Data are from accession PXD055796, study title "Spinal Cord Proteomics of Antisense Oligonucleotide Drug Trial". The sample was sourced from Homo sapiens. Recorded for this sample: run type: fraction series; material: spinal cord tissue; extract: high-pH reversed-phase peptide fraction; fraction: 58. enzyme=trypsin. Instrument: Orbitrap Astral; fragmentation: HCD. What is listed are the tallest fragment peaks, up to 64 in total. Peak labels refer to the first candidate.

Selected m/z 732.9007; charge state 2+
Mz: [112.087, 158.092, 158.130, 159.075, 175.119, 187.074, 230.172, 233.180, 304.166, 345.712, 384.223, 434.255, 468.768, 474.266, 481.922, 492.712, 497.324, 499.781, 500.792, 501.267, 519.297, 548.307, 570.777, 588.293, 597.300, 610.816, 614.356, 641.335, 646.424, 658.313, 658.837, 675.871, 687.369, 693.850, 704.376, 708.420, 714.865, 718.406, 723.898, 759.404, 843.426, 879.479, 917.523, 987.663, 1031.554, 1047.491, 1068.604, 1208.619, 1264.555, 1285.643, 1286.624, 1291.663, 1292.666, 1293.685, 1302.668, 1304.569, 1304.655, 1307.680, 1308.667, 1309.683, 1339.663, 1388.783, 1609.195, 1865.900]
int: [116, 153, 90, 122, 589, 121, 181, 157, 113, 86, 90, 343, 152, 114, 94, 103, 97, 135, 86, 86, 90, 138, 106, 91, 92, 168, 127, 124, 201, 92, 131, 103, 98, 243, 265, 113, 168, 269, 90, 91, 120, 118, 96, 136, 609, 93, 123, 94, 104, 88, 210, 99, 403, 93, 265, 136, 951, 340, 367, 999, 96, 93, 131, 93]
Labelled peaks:
175.119  y(1) +R
304.166  y(2) +E
474.266  y(4) +LG
917.523  y(9)
1031.554  y(10) +N
434.255  b(1) +[+304.2071]-E
548.307  b(2) +N
718.406  b(4) +LG
158.092  y(1)-17
723.898  p-18(2+)
384.223  internal NLGV
112.087  Imm-R-17
Rank 1: [+304.2071]-ENLGVSSLGER - 99%
Calculated monoisotopic mass: 1463.7905 Da
Error: -2.5 ppm
Matched intensity: 23%
Backbone bonds with an ion: 6 of 10
From protein: Deoxynucleoside triphosphate triphosphohydrolase SAMHD1 (SAMHD1, Q9Y3Z3)
Organism: Homo sapiens